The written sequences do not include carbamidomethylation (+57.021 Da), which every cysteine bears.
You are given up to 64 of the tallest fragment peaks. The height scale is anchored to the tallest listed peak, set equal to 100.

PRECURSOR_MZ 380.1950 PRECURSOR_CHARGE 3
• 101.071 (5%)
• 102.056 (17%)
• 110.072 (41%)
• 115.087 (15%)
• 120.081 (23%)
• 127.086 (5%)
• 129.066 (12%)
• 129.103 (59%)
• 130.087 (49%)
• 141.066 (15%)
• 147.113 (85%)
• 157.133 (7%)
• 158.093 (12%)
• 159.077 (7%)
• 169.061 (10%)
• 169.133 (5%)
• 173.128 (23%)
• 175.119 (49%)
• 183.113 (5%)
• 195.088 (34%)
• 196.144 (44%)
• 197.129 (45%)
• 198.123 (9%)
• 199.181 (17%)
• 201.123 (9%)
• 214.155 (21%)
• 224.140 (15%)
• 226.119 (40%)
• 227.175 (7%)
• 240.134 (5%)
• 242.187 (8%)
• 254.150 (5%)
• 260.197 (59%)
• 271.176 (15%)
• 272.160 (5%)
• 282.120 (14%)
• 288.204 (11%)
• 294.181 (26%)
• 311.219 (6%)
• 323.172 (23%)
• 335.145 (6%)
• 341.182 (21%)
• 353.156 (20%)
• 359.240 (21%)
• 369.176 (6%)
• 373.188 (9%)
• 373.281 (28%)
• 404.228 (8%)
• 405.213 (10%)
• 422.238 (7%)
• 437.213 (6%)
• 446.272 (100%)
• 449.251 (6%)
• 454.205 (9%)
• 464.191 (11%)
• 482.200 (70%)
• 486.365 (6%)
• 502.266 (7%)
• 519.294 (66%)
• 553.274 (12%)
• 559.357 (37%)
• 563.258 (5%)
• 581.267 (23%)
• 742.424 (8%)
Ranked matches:
#1 KKDFGDCLR [98%]
Modifications: only the fixed ones; Molecular formula: C48H79N15O15S; Intensity explained: 18%; Bonds covered: 5 of 8; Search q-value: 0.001; Source protein: N-acetylglucosaminyldiphosphoundecaprenol N-acetyl-beta-D-mannosaminyltransferase (HNP76_002367, A0A7W8GAZ3); Neutral mass: 1137.563 Da; Residues the ladder does not order: D3-F4, D6-C7
Fragment annotation: 120.081 immonium F, 129.103 b2²⁺, 158.093 y1-NH3, 175.119 y1, 271.176 y2-NH3, 288.204 y2, 502.266 b4-NH3, 519.294 b4, 563.258 y4
Probably mixed in: HGSAEVLSAIR [z=3] - 195.088 b2, 282.120 b3, 353.156 b4, 359.240 y3, 446.272 y4, 482.200 b5, 559.357 y5, 581.267 b6

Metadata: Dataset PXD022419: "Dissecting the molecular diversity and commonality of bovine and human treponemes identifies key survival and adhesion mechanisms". Sample conditions: material: cell pellet. Protein digestion was performed with trypsin. Spectra were acquired on Q Exactive.